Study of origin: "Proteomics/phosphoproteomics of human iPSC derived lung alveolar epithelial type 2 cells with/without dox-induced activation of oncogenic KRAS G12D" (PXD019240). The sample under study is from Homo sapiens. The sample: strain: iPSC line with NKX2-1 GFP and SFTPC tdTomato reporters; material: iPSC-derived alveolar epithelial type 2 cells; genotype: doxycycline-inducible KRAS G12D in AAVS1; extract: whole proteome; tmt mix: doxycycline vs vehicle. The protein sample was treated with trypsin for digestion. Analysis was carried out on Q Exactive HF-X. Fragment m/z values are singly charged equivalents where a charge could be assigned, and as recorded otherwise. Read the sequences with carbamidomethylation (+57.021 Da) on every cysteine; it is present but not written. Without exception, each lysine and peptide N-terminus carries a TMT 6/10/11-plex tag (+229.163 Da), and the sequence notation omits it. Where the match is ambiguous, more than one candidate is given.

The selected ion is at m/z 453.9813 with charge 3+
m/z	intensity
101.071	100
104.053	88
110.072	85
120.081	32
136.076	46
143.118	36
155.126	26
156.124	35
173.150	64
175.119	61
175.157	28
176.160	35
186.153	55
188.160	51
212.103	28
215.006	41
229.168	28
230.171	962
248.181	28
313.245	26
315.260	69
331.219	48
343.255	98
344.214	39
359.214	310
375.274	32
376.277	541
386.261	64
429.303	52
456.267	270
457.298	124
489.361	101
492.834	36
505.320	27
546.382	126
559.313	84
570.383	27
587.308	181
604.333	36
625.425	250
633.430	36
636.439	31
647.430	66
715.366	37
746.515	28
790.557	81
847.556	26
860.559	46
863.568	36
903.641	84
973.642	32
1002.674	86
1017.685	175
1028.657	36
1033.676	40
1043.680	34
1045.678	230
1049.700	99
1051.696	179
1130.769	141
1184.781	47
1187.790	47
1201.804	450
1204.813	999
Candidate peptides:
1. VAGKLGK: leaning, 70%
Labelled peaks: y1 at 376.277, y3 at 546.382, y4 at 903.641, b3 at 457.298, b6++ at 492.834, a3 at 429.303, tag ion at 230.171